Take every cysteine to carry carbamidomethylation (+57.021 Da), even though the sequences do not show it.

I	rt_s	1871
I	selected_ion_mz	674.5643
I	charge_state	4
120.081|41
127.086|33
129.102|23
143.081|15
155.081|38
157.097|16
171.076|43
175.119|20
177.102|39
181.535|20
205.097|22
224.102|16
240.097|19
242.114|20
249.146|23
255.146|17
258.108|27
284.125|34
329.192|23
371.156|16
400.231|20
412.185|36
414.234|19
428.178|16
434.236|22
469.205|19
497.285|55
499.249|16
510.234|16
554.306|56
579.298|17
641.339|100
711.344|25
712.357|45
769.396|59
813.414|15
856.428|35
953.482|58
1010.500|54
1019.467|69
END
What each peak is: 175.119 -> y1 +R, 329.192 -> y3 +GP, 400.231 -> y4 +A, 497.285 -> y5 +P, 249.146 -> y5^2, 554.306 -> y6 +G, 641.339 -> y7 +S, 769.396 -> y9 +GA, 856.428 -> y10 +S, 953.482 -> y11 +P, 1010.500 -> y12 +G, 205.097 -> b2 +GF, 255.146 -> y2-17, 177.102 -> a2, 127.086 -> int GP-28, 143.081 -> int P[Oxidation]G-28, 155.081 -> int GP, 171.076 -> int P[Oxidation]G, 224.102 -> int GPS-18, 240.097 -> int EQ-18, 242.114 -> int GPS, 258.108 -> int EQ, 371.156 -> int P[Oxidation]GSP[Oxidation], 412.185 -> int EQGP, 428.178 -> int P[Oxidation]GEQ, 120.081 -> immonium F
Best hit: GFSGLQGPP[Oxidation]GSP[Oxidation]GSP[Oxidation]GEQGPSGASGPAGPR
Reliability: 0.20
Other possibilities: GFSGLQGP[Oxidation]P[Oxidation]GSP[Oxidation]GSPGEQGPSGASGPAGPR [0.15]
The doubt is over which residue is modified.
Measured neutral mass: 2694.228 Da

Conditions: The sample under study is from Mus musculus. The study asks how loss of the microfibril protein MFAP-2 affects the extracellular matrix in fibrotic mouse liver. Livers from Mfap2 knockout mice and wild-type littermates, both given carbon tetrachloride (CCl4) for 8 weeks, were decellularized, and the insoluble matrisome of the scaffolds was compared by label-free proteomics. Recorded for this sample: material: liver extracellular matrix scaffold; genotype: wild type (Mfap2+/+ littermate); treatment: carbon tetrachloride (CCl4) injection; time: 8 weeks of CCl4; extract: decellularized insoluble matrix, in-solution digest. The digesting enzyme was trypsin. Setup: LTQ Orbitrap Elite, HCD.